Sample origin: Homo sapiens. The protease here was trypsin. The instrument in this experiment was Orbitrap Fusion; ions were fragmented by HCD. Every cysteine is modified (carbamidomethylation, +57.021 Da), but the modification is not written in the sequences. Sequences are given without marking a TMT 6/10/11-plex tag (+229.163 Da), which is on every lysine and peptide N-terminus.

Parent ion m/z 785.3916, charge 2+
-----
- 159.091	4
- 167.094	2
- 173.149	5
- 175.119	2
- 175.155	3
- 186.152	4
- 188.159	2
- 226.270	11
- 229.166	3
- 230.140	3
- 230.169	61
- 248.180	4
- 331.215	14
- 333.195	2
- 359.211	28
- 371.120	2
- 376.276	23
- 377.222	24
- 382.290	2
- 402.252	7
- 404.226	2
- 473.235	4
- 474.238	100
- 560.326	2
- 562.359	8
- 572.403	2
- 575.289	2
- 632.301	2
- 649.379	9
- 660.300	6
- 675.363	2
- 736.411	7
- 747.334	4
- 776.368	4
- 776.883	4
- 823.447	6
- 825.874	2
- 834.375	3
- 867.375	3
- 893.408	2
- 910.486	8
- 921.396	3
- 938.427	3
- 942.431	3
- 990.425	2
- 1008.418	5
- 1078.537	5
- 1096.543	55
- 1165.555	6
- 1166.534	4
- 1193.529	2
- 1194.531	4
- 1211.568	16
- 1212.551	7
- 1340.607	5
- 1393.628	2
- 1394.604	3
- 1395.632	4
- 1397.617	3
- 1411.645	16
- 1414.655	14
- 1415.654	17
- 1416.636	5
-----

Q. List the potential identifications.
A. EN[Deamidated]GESSSSWK
Chance of being right: 99%

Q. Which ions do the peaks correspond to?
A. 474.238 b2 | 230.169 intact tag | 1096.543 y8 | 359.211 b1 | 376.276 y1 | 1211.568 y9 | 331.215 a1 | 649.379 y3 | 562.359 y2 | 910.486 y6 | 736.411 y4 | 660.300 b4 | 823.447 y5 | 1078.537 y8-18 | 1008.418 b8 | 159.091 Imm-W | 747.334 b5 | 1194.531 b9 | 776.883 prec-17^2 | 834.375 b6 | 921.396 b7 | 990.425 b8-18

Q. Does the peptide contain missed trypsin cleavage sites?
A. Missed cleavages: none.

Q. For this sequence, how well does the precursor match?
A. The theoretical m/z is 785.3935, which gives an error of -2.4 ppm.